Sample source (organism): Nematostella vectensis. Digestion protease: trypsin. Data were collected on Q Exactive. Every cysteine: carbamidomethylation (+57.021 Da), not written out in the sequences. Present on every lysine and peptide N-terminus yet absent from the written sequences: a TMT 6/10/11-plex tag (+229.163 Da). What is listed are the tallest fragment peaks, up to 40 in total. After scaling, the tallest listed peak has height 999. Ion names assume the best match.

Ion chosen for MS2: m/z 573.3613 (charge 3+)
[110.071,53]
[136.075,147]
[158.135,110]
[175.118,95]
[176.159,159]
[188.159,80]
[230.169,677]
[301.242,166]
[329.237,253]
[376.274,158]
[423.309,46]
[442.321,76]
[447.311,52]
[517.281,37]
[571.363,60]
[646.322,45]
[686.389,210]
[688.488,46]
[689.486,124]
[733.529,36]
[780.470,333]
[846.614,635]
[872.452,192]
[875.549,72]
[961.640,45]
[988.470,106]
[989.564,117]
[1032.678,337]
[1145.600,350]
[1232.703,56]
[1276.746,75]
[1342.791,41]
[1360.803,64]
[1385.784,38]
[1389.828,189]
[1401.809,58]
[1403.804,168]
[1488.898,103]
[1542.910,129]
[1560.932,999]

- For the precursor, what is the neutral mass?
  1717.062 Da, which is the difference m/z − 1.00728 multiplied by 3.

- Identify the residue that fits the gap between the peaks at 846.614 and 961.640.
  Here the gap is 115.026, a match for aspartate (D) with its residue mass of 115.027.

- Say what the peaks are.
  376.274 -> y1 +K, 733.529 -> y2 +K, 846.614 -> y3 +L, 961.640 -> y4 +D, 1032.678 -> y5 +A, 1276.746 -> y7 +ED, 1389.828 -> y8 +L, 329.237 -> b1 +V, 442.321 -> b2 +L, 571.363 -> b3 +E, 686.389 -> b4 +D, 872.452 -> b6 +AD, 1342.791 -> b8 +LK, 301.242 -> a1, 230.169 -> tag ion

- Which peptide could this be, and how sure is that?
  VLEDADLKK [confident]

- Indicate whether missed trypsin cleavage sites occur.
  After K8; 1 in total.

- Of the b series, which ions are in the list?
  b1, b2, b3, b4, b6 and b8.

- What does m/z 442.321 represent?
  The annotation at m/z 442.321 is b2, which stands for the first 2 residues (VL), charge 1+.

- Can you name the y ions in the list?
  y1, y2, y3, y4, y5, y7 and y8.